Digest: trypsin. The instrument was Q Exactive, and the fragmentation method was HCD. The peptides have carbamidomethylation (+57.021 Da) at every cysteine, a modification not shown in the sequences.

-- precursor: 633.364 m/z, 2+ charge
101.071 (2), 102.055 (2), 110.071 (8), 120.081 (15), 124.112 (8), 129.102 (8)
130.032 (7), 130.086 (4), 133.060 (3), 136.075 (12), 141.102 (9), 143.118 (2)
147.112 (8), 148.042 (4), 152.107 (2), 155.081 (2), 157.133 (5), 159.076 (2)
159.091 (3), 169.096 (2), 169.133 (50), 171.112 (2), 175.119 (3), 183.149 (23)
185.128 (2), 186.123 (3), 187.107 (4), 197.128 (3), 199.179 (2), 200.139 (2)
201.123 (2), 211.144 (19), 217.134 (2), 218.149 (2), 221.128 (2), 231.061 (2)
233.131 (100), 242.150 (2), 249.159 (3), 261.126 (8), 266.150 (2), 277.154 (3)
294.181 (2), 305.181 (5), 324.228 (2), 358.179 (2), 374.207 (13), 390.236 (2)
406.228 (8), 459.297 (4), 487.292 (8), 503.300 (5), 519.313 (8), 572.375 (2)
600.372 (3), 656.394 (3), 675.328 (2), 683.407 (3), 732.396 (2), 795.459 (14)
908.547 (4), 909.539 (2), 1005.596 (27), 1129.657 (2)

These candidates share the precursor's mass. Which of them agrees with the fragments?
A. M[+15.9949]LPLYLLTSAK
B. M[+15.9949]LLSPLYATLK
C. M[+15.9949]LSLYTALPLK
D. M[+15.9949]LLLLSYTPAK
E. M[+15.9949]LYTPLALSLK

Best fit: A

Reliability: 0.99
What each peak is: y1 147.112, y2 218.149, y3 305.181, y4 406.228, y5 519.313, y7 795.459, y8 908.547, y9 1005.596, y9 2+ 503.300, b2 261.126, b3 358.179, y1-H2O 129.102, y1-NH3 130.086, y2-H2O 200.139, y2-NH3 201.123, b2-CH4SO 197.128, b3-CH4SO 294.181, b6-CH4SO 683.407, a2 233.131, int(SA) 159.076, int(LP-CO) 183.149, int(LP) 211.144, int(LY-CO) 249.159, int(LY) 277.154, int(LPL) 324.228, int(PLY) 374.207, int(LYL) 390.236, int(LPLY) 487.292, int(PLYLL) 600.372, imm(Y) 136.075